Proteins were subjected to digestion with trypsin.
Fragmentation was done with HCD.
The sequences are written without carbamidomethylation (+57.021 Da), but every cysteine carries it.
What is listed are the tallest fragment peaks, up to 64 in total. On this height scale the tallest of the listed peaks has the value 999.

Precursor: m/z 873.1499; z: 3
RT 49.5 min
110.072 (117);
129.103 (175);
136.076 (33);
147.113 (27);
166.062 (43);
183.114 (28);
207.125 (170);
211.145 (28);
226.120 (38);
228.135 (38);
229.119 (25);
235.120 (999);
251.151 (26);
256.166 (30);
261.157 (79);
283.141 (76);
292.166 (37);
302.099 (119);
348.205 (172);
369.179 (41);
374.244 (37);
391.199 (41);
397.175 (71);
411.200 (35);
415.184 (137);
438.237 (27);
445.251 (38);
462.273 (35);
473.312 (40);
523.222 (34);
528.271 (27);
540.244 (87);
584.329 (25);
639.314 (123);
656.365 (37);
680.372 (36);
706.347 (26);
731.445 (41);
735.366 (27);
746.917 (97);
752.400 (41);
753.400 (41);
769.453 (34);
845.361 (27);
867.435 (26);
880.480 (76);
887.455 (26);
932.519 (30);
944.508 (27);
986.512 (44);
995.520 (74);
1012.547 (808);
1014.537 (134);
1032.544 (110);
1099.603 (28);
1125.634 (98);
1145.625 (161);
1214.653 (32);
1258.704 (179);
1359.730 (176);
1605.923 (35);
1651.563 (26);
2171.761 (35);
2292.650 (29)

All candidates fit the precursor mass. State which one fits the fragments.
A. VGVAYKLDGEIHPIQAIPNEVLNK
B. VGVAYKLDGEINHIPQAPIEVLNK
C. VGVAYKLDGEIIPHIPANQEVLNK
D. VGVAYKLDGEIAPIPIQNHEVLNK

It's C: VGVAYKLDGEIIPHIPANQEVLNK.

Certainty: very strong
What each peak is:
235.120	PH internal
1012.547	y9
1258.704	b12
1359.730	y12
129.103	a2
348.205	IPH internal
207.125	PH-CO internal
1145.625	b11
415.184	LDGE internal
1014.537	b10-H2O
639.314	PANQEV internal
302.099	DGE internal
110.072	imm(H)
1032.544	b10
1125.634	y10
746.917	b14(2+)
540.244	PANQE internal
261.157	y2
283.141	PAN internal
995.520	y9-NH3
391.199	GVAY internal
731.445	b7
473.312	y4
228.135	LN internal
374.244	y3
292.166	YK internal
680.372	y12(2+)
462.273	VAYK internal
411.200	PANQ internal
1605.923	b15
136.076	imm(Y)
256.166	b3
211.145	IP internal
944.508	b18(2+)
147.113	y1
251.151	HI internal
229.119	LD internal